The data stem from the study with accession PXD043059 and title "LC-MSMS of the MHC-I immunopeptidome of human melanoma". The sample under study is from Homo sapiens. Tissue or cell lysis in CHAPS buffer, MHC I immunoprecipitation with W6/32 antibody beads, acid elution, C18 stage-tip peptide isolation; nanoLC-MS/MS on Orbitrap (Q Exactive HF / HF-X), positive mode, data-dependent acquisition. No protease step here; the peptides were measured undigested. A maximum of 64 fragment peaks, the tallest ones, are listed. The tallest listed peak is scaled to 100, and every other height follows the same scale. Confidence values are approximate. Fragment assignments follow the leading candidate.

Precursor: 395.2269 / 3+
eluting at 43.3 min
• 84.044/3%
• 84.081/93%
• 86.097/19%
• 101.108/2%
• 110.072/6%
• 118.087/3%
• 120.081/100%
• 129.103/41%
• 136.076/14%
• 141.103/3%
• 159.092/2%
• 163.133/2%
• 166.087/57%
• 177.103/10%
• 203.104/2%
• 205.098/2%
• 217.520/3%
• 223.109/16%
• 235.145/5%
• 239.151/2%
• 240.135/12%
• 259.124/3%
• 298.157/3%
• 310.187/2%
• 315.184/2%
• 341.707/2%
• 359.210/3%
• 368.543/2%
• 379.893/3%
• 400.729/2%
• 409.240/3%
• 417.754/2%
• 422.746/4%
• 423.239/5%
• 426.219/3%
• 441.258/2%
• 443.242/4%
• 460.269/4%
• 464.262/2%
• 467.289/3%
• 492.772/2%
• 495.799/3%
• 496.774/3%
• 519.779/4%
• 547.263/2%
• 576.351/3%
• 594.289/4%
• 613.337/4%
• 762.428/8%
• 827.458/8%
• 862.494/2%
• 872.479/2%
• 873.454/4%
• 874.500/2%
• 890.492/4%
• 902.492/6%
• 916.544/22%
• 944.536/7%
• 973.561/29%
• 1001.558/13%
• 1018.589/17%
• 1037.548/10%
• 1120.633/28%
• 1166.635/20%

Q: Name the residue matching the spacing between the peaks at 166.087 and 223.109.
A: The residue matching the gap of 57.022 is glycine (G), residue mass 57.021.

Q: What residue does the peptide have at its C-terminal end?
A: Phenylalanine (F)

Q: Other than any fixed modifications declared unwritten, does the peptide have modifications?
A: No, nothing to report.

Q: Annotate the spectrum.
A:
* 84.044 = imm. Q-17
* 84.081 = imm. K-17
* 101.108 = a1
* 120.081 = imm. F
* 136.076 = imm. Y
* 159.092 = imm. W
* 166.087 = y1
* 205.098 = y2-18
* 223.109 = y2
* 239.151 = b2-18
* 240.135 = b2-17
* 315.184 = internal WK
* 341.707 = b5-17^2+
* 422.746 = b6-18^2+
* 423.239 = b6-17^2+
* 426.219 = b3-17
* 443.242 = b3
* 464.262 = y7^2+
* 519.779 = y8-17^2+
* 613.337 = y5
* 862.494 = b6
* 944.536 = b7-17
* 1001.558 = b8-17
* 1018.589 = b8

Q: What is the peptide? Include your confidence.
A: KQWKKYVGF
Confidence: 99%
Could also be: none found

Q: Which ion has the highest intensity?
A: Identity of m/z 120.081: imm. F - the immonium ion of phenylalanine.